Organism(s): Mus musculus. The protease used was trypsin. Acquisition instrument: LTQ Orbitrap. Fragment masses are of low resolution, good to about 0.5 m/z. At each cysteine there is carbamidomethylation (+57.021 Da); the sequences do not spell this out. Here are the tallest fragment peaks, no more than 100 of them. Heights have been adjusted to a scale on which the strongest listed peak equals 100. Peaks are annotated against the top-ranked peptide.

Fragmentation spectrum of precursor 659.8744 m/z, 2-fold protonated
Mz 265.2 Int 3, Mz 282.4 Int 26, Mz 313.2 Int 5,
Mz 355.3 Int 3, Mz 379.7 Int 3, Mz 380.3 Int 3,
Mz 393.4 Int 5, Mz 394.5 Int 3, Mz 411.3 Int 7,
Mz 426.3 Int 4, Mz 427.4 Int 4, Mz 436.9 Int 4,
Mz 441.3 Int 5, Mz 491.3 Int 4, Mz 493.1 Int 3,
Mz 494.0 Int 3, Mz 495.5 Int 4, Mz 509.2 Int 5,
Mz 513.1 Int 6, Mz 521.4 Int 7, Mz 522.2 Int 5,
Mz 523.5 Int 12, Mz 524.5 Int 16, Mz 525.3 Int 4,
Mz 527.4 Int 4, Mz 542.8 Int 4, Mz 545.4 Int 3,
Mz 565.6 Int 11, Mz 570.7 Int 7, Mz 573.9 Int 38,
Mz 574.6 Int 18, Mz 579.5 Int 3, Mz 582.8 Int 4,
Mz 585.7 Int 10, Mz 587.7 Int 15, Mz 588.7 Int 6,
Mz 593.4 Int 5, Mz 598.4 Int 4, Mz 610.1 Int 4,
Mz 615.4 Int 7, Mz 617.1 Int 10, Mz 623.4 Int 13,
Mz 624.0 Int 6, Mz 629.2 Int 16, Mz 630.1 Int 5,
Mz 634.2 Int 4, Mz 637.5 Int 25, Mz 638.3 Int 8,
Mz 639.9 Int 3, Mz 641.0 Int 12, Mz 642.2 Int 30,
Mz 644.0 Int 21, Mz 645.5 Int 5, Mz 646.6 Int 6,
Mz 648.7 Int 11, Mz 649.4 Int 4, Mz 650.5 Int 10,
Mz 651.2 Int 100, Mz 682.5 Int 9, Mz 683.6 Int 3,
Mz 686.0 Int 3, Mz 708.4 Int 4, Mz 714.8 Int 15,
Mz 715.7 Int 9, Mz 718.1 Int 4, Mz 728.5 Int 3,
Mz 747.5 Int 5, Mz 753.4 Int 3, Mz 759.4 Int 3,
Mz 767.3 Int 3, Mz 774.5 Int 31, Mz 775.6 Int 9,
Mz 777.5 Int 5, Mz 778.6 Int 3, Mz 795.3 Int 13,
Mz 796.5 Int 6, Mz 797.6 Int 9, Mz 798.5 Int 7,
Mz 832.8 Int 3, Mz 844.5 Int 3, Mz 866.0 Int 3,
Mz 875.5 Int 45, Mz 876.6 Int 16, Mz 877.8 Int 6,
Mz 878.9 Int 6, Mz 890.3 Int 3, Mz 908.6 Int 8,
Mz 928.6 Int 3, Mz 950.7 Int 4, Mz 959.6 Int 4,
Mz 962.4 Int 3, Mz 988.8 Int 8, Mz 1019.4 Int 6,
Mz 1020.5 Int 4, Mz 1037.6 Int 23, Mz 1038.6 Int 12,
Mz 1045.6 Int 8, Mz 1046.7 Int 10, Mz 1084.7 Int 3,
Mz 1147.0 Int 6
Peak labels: 282.4 (y2); 411.3 (y3); 524.5 (y4); 637.5 (y5); 774.5 (y6); 875.5 (y7); 988.8 (y8); 1045.6 (y9); 523.5 (y9 2+); 573.9 (y10 2+); 545.4 (b6); 682.5 (b7); 795.3 (b8); 908.6 (b9); 1037.6 (b10); 265.2 (y2-NH3); 313.2 (b4-H2O); 426.3 (b5-H2O); 527.4 (b6-H2O); 777.5 (b8-H2O); 651.2 (parent-H2O 2+); 525.3 (y4 isotope); 638.3 (y5 isotope); 683.6 (b7 isotope); 775.6 (y6 isotope); 778.6 (b8-H2O isotope); 876.6 (y7 isotope); 1038.6 (b10 isotope)
Call: TATGLTHIIETR[Label:13C(6)] (very high, 99%)
Mods: a heavy SILAC label on R12
Chemical formula: C50[13C]6H97N17O19
Monoisotopic mass: 1317.7348 Da
Intensity explained: 49%
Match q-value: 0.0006
From protein: Intermembrane lipid transfer protein VPS13C (Vps13c, Q8BX70)
Position in protein: 673-684
Protein's organism: Mus musculus